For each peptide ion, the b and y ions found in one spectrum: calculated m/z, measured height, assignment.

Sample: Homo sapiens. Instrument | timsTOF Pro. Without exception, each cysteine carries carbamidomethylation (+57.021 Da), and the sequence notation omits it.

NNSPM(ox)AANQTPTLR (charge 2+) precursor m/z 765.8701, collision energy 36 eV
mz=229.093 | h=1.00 | id=b2 / mz=288.203 | h=0.62 | id=y2 / mz=316.125 | h=0.42 | id=b3 / mz=389.251 | h=0.70 | id=y3 / mz=486.303 | h=0.38 | id=y4 / mz=587.351 | h=0.07 | id=y5 / mz=631.250 | h=0.16 | id=b6 / mz=702.288 | h=0.54 | id=b7 /
mz=715.410 | h=0.26 | id=y6 / mz=816.331 | h=0.17 | id=b8 / mz=829.453 | h=0.34 | id=y7 / mz=900.490 | h=0.49 | id=y8 / mz=971.527 | h=0.07 | id=y9 / mz=1045.437 | h=0.28 | id=b10 / mz=1118.562 | h=0.32 | id=y10 / mz=1215.615 | h=0.31 | id=y11

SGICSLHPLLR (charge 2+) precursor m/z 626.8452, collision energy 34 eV
mz=258.145 | h=0.21 | id=b3 / mz=288.203 | h=0.07 | id=y2 / mz=401.287 | h=0.21 | id=y3 / mz=418.175 | h=0.19 | id=b4 / mz=498.340 | h=1.00 | id=y4 / mz=505.208 | h=0.18 | id=b5 / mz=618.292 | h=0.06 | id=b6 / mz=635.399 | h=0.81 | id=y5 /
mz=748.483 | h=0.26 | id=y6 / mz=755.350 | h=0.20 | id=b7 / mz=835.515 | h=0.18 | id=y7 / mz=852.403 | h=0.08 | id=b8 / mz=965.487 | h=0.06 | id=b9 / mz=995.545 | h=0.20 | id=y8 / mz=1078.571 | h=0.11 | id=b10 / mz=1108.630 | h=0.06 | id=y9

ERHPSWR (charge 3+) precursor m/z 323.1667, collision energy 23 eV
mz=286.151 | h=0.14 | id=b2 / mz=361.198 | h=0.16 | id=y2 / mz=423.210 | h=0.33 | id=b3 / mz=448.230 | h=1.00 | id=y3 / mz=545.283 | h=0.87 | id=y4 / mz=682.342 | h=0.23 | id=y5